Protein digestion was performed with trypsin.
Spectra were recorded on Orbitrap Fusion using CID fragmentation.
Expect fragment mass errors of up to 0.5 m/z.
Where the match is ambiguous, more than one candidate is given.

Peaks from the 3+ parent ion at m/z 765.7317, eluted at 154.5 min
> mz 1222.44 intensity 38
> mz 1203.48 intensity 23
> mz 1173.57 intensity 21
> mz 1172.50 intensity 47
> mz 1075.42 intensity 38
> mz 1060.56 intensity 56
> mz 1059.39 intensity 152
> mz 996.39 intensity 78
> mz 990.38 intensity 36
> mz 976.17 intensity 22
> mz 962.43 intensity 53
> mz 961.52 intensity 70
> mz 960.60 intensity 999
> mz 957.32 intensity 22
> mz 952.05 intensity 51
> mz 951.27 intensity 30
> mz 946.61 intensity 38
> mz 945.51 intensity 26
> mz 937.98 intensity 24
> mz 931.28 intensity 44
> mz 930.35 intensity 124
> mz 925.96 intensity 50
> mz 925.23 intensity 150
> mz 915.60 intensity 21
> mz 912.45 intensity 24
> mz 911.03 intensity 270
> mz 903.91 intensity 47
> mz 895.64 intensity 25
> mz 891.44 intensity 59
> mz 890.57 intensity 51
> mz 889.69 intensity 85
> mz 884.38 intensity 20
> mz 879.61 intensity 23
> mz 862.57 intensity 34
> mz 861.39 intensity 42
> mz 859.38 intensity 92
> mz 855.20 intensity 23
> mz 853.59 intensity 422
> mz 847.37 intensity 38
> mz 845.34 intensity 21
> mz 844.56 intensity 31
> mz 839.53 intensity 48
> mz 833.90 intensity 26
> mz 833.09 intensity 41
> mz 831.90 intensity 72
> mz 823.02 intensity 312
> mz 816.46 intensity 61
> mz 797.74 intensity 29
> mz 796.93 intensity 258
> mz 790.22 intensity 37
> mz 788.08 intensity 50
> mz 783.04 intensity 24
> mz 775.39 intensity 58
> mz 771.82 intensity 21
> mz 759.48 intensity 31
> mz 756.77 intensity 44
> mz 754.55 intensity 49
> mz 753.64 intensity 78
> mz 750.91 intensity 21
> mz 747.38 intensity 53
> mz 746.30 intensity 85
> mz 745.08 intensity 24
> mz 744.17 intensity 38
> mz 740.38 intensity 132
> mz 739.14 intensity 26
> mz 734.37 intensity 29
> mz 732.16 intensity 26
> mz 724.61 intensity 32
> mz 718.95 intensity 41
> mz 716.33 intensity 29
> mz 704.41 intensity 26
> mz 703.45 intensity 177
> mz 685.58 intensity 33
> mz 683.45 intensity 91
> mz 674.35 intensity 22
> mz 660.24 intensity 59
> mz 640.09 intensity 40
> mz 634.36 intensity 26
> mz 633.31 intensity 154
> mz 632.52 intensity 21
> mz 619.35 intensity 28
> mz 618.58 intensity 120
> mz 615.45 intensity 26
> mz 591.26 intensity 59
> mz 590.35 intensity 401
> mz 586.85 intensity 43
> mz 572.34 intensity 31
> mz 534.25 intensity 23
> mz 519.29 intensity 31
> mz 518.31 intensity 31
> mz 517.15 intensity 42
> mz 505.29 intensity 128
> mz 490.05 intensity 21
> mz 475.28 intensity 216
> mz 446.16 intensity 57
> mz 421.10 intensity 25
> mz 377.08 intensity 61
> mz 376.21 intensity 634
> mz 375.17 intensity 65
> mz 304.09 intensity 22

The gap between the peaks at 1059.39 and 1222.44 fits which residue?
The match is tyrosine (Y): gap 163.05, residue mass 163.06.

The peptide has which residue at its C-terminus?
It is lysine (K).

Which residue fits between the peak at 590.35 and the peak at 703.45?
The two peaks differ by 113.10; this matches leucine or isoleucine (L/I), residue mass 113.08.

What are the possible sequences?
{"DVM[Oxidation]QQQLAEYQELLDVK[TMT6plex]": 0.99}

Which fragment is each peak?
376.21 = y1 | 377.08 = y1 isotope | 475.28 = y2 | 572.34 = y3-18 | 590.35 = y3 | 591.26 = y3 isotope | 683.45 = y9^2 | 703.45 = y4 | 704.41 = y4 isotope | 740.38 = b12^2 | 746.30 = b6 | 747.38 = b6 isotope | 775.39 = y11^2 | 796.93 = b13^2 | 816.46 = y5 | 853.59 = b14^2 | 859.38 = b7 | 911.03 = b15^2 | 930.35 = b8 | 931.28 = b8 isotope | 945.51 = y6 | 960.60 = b16^2 | 1059.39 = b9 | 1060.56 = b9 isotope | 1222.44 = b10

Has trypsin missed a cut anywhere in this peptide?
Count: 0.

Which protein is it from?
Lamin-B2 (LMNB2, Q03252), residues 365 to 381.

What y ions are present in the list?
y1, y2, y3, y4, y5, y6, y9 and y11.